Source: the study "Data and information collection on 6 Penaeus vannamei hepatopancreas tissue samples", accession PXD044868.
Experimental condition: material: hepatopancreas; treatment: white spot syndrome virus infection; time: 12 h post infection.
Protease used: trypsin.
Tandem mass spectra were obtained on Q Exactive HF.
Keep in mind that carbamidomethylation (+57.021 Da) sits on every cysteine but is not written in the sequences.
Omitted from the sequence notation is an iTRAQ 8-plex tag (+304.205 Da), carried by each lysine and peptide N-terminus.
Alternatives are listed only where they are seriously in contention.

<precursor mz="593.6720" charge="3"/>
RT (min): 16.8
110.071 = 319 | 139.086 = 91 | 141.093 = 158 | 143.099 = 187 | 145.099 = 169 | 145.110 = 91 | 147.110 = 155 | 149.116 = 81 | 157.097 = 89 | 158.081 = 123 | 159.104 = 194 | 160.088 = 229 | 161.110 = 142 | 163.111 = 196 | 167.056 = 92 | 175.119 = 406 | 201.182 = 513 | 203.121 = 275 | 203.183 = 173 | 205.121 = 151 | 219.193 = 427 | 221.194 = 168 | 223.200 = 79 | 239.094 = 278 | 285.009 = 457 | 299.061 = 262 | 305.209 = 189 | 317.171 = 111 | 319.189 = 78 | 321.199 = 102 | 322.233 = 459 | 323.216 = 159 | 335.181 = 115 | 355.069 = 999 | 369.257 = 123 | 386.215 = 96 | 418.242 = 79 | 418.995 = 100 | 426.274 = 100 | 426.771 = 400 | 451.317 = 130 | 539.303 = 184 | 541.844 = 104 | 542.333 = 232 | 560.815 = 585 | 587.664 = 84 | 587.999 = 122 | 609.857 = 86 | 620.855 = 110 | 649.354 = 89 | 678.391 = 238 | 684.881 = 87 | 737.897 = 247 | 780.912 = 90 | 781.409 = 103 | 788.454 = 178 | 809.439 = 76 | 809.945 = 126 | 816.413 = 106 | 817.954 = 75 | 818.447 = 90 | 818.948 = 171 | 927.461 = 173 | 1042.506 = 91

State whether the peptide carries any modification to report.
No reportable modification.

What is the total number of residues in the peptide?
Residue count: 10.

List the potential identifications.
#1 KDSSVDQVHR (confidence 0.98)

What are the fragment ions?
175.119 y1; 539.303 y4; 927.461 y8; 1042.506 y9; 369.257 b1^2; 426.771 b2^2; 620.855 b6^2; 684.881 b7^2; 587.664 prec-H2O^3; 587.999 prec-NH3^3; 110.071 Imm-H; 305.209 intact tag

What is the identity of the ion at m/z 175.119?
m/z 175.119 is assigned as y1, that is, the last residue (R), charge 1+.

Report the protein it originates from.
Protein FAM136A (C7M84_012255, A0A3R7PF65), residues 43 to 52.

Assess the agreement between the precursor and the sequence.
Error in ppm: +2.6 (calculated m/z 593.6705).

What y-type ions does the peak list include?
y1, y4, y8 and y9.